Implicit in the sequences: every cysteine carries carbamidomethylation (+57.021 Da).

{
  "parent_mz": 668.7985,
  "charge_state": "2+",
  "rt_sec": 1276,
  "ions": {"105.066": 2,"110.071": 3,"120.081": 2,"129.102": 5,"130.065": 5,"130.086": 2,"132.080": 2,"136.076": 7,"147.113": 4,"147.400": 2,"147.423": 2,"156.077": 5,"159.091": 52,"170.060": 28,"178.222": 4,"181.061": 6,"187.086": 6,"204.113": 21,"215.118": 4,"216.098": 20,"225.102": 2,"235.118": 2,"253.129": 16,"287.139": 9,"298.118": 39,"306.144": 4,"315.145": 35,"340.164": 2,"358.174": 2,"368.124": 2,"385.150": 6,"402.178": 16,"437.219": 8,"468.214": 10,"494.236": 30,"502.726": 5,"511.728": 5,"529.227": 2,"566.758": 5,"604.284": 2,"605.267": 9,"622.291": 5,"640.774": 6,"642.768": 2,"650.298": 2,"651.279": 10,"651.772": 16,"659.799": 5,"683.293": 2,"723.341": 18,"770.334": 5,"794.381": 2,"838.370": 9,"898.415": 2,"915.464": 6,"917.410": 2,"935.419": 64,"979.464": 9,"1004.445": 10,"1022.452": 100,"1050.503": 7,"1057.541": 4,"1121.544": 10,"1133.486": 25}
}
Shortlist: {"WQSPDTQGPSPH": 0.99}
Modified residues: none; Elemental formula: C58H81N17O20; Calculated monoisotopic mass: 1335.5844 Da; Intensity explained: 72%; Precursor neutral mass: 1335.582 Da; Residues whose order the peaks leave open: W1-Q2
Fragment annotation:
| m/z | ion |
|---|---|
| 1022.452 | y10 |
| 935.419 | y9 |
| 159.091 | immonium W |
| 298.118 | b2-17 |
| 315.145 | b2 |
| 494.236 | y5 |
| 1133.486 | y11-17 |
| 216.098 | QS internal |
| 723.341 | y7 |
| 253.129 | y2 |
| 402.178 | b3 |
| 1004.445 | y10-18 |
| 468.214 | y9(2+) |
| 605.267 | y6-17 |
| 838.370 | y8 |
| 287.139 | TQG internal |
| 437.219 | y4 |
| 385.150 | b3-17 |
| 511.728 | y10(2+) |
| 659.799 | parent-18(2+) |
| 502.726 | y10-18(2+) |
| 156.077 | y1 |
| 566.758 | y11-18(2+) |
| 622.291 | y6 |
| 110.071 | immonium H |
| 604.284 | y6-18 |
| 340.164 | y3 |
| 235.118 | y2-18 |
| 917.410 | y9-18 |

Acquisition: Sample conditions: run type: standard; material: synthetic tryptic peptide pool. Setup: Orbitrap Fusion ETD, HCD. Source: synthetic peptides.